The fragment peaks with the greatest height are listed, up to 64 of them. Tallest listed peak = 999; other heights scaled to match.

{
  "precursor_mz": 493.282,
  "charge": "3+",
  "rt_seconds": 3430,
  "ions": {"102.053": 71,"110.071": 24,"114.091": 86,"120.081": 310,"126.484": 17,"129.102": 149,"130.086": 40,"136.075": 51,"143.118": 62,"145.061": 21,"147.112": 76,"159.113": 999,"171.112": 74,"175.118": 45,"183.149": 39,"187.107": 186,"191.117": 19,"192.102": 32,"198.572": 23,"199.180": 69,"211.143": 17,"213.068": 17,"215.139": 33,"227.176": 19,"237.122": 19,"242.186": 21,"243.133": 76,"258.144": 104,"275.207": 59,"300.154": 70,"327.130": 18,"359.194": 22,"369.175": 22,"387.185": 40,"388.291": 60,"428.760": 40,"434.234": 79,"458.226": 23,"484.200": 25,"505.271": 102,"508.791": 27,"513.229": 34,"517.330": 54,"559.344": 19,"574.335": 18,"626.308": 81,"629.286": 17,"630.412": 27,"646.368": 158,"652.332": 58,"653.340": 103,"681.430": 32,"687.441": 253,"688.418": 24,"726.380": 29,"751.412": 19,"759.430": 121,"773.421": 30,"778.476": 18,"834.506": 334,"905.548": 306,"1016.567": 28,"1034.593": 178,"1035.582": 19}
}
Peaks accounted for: {"147.112": "y1", "275.207": "y2", "388.291": "y3", "517.330": "y4", "630.412": "y5", "687.441": "y6", "834.506": "y7", "905.548": "y8", "1034.593": "y9", "574.335": "y10^2", "646.368": "y12^2", "187.107": "b2", "129.102": "y1-H2O", "130.086": "y1-NH3", "1016.567": "y9-H2O", "508.791": "y9-H2O^2", "626.308": "b7-H2O", "159.113": "a2", "143.118": "internal GL-CO", "145.061": "internal SG", "171.112": "internal GL", "215.139": "internal LE-CO", "242.186": "internal LK", "243.133": "internal LE", "258.144": "internal SGL", "300.154": "internal GLE", "387.185": "internal SGLE", "102.053": "imm E", "120.081": "imm F"}
Best candidate: SVSGLEAFGLELKK
Estimated confidence: confident
Not ruled out: none close
Formula: C67H112N16O21
Monoisotopic mass: 1476.8188 Da
Backbone bonds with an ion: 11 of 13
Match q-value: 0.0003
Protein: Translation machinery-associated protein 22 (SMACR_00465, A0A8S9A0H2)
Residues: 109-122
Precursor neutral mass: 1476.824 Da
Cleavage: one end was not made by the enzyme
Order taken from the database: S1-V2, S3-G4

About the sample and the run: Sample organism: Sordaria macrospora. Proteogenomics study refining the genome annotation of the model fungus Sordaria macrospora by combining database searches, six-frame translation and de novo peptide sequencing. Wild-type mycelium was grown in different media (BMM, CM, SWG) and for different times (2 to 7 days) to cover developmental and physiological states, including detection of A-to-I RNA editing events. The sample: strain: R19027 (wild type); genotype: wild type; genome: PRJNA391581; material: mycelium; time: 7 days; medium: BMM liquid medium; method: trypsin digestion, pH 8. Peptides were generated by digestion with trypsin.